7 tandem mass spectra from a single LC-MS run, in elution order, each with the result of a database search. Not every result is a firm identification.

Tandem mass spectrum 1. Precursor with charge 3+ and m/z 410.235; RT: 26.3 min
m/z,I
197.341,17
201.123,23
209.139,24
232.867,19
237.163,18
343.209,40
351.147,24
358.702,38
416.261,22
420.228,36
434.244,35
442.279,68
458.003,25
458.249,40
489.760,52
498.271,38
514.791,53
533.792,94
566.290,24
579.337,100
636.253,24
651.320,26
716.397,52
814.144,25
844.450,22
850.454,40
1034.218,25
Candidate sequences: unknown

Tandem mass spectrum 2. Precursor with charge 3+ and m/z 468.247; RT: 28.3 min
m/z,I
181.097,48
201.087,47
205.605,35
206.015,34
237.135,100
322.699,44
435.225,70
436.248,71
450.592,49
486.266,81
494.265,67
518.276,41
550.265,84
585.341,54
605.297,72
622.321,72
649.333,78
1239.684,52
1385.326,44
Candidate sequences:
1. VHQFNKVEM[Oxidation]VR (0.85)
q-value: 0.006
Protein match: Serine--tRNA ligase (serS, Q8KES6)
Location: 282-292
Taxon: Chlorobaculum tepidum
Order not shown by the fragments: Q3-K6, E8-R11
Fragment annotation:
237.14 → b_2
550.27 → y_4
486.27 → y_4-CH4SO
649.33 → y_5
435.23 → y_10(3+)

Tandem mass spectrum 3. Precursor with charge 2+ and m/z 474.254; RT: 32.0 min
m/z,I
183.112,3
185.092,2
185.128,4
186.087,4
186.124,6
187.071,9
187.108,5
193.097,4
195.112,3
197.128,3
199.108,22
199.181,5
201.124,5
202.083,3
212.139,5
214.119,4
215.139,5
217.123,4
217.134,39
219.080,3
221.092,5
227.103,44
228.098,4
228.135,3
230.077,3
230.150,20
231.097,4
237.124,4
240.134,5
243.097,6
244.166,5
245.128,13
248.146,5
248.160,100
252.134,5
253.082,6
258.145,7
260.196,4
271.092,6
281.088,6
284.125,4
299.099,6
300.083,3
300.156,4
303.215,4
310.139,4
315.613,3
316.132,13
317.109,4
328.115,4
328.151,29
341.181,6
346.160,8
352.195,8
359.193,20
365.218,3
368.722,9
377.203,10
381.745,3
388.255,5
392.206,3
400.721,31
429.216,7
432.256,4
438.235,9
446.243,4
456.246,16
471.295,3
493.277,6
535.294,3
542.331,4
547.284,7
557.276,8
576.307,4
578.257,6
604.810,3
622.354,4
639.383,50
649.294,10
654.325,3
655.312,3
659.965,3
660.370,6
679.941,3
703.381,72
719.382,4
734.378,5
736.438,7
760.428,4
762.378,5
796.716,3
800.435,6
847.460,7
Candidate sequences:
1. FPPAM[Oxidation]LQK (0.40)
Fragment annotation:
703.38 → y_6
639.38 → y_6-CH4SO
217.13 → a_2
400.72 → y_7(2+)
316.13 → int(PAM[Oxidation])
245.13 → b_2
368.72 → y_7-CH4SO(2+)
352.20 → y_6(2+)
557.28 → int(PAM[Oxidation]LQ)
429.22 → int(PAM[Oxidation]L)
258.15 → y_2-NH3
736.44 → y_7-CH4SO
800.44 → y_7
388.26 → y_3
542.33 → y_5-CH4SO
471.30 → y_4-CH4SO
535.29 → y_4
654.33 → int(PPAM[Oxidation]LQ)
392.21 → y_7-NH3(2+)

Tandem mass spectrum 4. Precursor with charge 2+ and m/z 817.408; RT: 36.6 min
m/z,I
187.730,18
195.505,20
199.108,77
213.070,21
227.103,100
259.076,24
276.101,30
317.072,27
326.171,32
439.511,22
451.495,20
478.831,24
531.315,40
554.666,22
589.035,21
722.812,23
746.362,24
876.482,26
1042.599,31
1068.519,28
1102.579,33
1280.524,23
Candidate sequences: unidentified

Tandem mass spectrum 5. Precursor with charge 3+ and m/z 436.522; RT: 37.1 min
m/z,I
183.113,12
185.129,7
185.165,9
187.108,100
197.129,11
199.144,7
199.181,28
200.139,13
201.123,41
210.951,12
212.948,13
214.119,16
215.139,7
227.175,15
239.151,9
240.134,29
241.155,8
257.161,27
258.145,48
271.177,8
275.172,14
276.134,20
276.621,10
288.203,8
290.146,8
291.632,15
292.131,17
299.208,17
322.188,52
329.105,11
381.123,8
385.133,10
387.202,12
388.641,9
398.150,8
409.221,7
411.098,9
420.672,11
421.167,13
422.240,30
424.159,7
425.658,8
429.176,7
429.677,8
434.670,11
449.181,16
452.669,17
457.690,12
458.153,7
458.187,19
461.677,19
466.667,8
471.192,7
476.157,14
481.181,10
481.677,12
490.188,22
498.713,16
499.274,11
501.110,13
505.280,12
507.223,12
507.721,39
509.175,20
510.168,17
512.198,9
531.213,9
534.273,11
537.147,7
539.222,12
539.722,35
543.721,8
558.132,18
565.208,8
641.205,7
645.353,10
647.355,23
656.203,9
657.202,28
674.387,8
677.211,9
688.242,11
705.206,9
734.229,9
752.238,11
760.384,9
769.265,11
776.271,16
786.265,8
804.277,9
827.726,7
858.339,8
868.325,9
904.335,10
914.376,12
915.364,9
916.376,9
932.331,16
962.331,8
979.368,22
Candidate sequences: unidentified

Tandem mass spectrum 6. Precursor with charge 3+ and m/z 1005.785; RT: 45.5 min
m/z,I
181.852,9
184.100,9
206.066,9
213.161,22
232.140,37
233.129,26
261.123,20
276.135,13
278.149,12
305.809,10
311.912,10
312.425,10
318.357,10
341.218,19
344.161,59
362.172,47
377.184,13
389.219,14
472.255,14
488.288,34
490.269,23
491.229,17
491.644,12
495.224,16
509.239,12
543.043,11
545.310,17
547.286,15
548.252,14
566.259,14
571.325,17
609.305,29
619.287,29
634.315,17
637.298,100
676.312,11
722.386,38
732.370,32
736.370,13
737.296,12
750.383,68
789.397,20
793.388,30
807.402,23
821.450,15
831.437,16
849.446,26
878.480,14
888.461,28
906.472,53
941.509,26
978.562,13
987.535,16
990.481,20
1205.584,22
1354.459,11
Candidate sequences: no peptide assigned

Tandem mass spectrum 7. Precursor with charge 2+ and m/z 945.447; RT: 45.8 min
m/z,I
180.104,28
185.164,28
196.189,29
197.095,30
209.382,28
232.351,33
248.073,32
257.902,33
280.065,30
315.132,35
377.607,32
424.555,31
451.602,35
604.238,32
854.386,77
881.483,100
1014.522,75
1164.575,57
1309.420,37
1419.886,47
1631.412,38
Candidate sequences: not identified

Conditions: The biological source of the sample is Chlorobaculum tepidum TLS. Label-free proteomics of the green sulfur bacterium Chlorobaculum tepidum at different metabolic states: sulfur production (10 h), start (20 h) and end (40 h) of sulfur consumption after incubation. Whole cell lysates and purified extracellular sulfur globules were analysed. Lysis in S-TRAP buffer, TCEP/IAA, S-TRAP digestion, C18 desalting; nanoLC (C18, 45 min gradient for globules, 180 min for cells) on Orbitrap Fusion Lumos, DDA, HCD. Experimental condition: material: extracellular sulfur globules; time: 40 hours post incubation. The proteins were cleaved with trypsin. MS/MS fragmentation: HCD.